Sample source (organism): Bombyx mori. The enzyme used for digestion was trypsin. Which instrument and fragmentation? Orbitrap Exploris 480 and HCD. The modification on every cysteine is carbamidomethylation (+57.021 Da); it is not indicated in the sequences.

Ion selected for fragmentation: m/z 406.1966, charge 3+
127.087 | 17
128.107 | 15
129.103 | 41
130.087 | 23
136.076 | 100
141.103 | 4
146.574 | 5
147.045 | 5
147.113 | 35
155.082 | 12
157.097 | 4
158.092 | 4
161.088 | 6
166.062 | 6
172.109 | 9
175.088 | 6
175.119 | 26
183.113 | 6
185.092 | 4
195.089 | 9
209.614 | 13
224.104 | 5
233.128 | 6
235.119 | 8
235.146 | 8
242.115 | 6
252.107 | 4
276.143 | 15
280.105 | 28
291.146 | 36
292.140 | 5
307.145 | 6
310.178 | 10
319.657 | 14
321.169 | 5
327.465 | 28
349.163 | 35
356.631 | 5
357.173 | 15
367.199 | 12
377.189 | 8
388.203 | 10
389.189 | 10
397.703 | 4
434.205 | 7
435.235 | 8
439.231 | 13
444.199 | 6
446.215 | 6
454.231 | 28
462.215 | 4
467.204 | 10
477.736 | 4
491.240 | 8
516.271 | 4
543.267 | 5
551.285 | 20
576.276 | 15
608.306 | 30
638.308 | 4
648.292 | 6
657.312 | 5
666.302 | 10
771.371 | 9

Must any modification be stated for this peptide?
The answer is no.

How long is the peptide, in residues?
12 amino acid residues.

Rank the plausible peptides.
PGHGPYGPSGYK (99%)

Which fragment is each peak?
a2 (127.087) | y1-H2O (129.103) | y1-NH3 (130.087) | immonium Y (136.076) | b3++ (146.574) | y1 (147.113) | b2 (155.082) | internal PS-CO (157.097) | b4++ (175.088) | internal PS (185.092) | internal GH (195.089) | internal GPS-H2O (224.104) | internal GPS (242.115) | y5++ (276.143) | b3 (292.140) | y2 (310.178) | a4 (321.169) | b4 (349.163) | y3 (367.199) | b5 (446.215) | y4 (454.231) | y5 (551.285) | y6 (608.306) | a7 (638.308) | b7-H2O (648.292) | b7 (666.302) | y7 (771.371)

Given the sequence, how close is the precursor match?
The calculated value is m/z 406.1964, and the resulting error is +0.6 ppm.